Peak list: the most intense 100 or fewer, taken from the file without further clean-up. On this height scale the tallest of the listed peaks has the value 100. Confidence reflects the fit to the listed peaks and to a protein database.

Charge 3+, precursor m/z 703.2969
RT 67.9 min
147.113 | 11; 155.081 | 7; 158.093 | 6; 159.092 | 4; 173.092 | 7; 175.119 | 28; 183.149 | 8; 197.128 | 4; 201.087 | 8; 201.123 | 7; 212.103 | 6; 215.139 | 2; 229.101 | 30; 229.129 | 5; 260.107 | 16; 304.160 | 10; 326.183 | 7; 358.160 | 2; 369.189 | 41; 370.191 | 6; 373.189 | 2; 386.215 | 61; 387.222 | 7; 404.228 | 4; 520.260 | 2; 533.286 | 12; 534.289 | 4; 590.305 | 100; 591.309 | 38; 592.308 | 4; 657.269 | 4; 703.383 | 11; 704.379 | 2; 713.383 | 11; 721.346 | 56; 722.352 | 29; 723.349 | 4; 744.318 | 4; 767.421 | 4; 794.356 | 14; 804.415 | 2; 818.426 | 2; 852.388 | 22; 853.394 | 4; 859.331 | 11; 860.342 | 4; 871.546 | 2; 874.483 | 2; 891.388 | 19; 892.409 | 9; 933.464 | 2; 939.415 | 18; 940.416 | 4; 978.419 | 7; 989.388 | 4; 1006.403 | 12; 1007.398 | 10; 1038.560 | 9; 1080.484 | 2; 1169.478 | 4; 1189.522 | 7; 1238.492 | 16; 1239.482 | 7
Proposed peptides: {"GSNFNHSDFYSMMGFPGGR": "almost certain, 99%"}
PTMs: none
Chemical formula: C92H126N26O28S2
Error: +0.6 ppm
Bonds covered: 11 of 18
Matched peaks: y6 (590.305); y4 (386.215); y7 (721.346); y4-NH3 (369.189); y6 isotope (591.309); y7 isotope (722.352); y1 (175.119); y8 (852.388); y9 (939.415); b11-H2O (1238.492); y5 (533.286); b9 (1006.403); b8 (859.331); b9 isotope (1007.398); int PG (155.081); y4 isotope (387.222); y4-NH3 isotope (370.191); int PGG (212.103); y1-NH3 (158.093); y9 isotope (940.416); b6 (657.269); y7 2nd isotope (723.349); b9-NH3 (989.388); y8 isotope (853.394); y6 2nd isotope (592.308); b7 (744.318); b10 (1169.478); y5 isotope (534.289); b8 isotope (860.342)

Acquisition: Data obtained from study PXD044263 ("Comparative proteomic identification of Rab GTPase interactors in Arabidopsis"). The sample was prepared from Arabidopsis thaliana. Sample conditions: strain: Col-0; material: roots; treatment: naphthyl acetic acid; dose: 5 µM; time: 3 days after treatment (17 days growth); medium: 0.3x Murashige and Skoog, 1% sucrose, liquid; extract: anti-GFP co-immunoprecipitation of crosslinked microsomes. Cleavage enzyme: trypsin. Data were collected on Q Exactive.